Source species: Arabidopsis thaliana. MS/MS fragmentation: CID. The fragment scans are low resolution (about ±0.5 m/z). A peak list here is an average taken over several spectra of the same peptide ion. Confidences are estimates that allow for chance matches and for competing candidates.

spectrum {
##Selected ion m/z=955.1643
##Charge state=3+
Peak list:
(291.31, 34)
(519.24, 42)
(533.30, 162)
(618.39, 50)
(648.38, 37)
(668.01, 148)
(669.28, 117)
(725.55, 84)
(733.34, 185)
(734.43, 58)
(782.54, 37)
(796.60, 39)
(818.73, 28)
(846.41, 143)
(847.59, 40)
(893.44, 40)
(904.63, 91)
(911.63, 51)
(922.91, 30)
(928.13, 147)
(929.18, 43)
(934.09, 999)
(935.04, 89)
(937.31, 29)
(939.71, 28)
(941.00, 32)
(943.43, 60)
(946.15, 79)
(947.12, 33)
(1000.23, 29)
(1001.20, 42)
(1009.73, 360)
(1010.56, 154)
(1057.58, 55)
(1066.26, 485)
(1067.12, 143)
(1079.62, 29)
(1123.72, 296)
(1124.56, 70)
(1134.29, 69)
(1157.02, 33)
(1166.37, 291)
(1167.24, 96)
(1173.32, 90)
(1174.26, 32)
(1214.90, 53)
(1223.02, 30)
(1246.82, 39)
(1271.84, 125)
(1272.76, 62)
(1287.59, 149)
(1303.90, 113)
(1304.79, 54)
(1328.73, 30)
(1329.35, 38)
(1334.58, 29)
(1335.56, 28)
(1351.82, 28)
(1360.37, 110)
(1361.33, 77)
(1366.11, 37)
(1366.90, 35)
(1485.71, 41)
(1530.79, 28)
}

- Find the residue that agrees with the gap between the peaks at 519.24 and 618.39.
  The peaks are 99.15 apart, matching valine (V) with residue mass 99.07.

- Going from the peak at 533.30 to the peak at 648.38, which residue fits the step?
  The spacing comes out at 115.08. That corresponds to aspartate (D), residue mass 115.03.

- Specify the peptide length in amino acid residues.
  The peptide has 23 residues.

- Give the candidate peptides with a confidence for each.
    (+144.10)-INM(+15.99)VDLPLGATEDRVC(+57.02)GTIDIEK(+144.10) | confident, 99%

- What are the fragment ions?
  - y1, 291.31
- b3, 519.24
- y3, 533.30
- b4, 618.39
- y4, 648.38
- y10^2+, 668.01
- y11^2+, 725.55
- b5, 733.34
- b5 isotope, 734.43
- b6, 846.41
- b6 isotope, 847.59
- y15^2+, 904.63
- b7, 943.43
- y17^2+, 1009.73
- y18^2+, 1066.26
- y8, 1079.62
- y19^2+, 1123.72
- b20^2+, 1166.37
- y20^2+, 1173.32
- y21^2+, 1246.82
- b22^2+, 1287.59
- y22^2+, 1303.90
- y10, 1334.58
- y10 isotope, 1335.56

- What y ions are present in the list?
  y1, y3, y4, y8, y10, y11, y15, y17, y18, y19, y20, y21 and y22.

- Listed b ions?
  b3, b4, b5, b6, b7, b20 and b22.

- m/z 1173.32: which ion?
  The peak at m/z 1173.32 belongs to y20^2+, i.e. the last 20 residues (VDLPLGATEDRVCGTIDIEK), charge 2+.

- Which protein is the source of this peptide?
  Magnesium-chelatase subunit ChlI-1, chloroplastic (CHLI1, P16127), residues 178 to 200 (not unique: other genes encoding it, 1).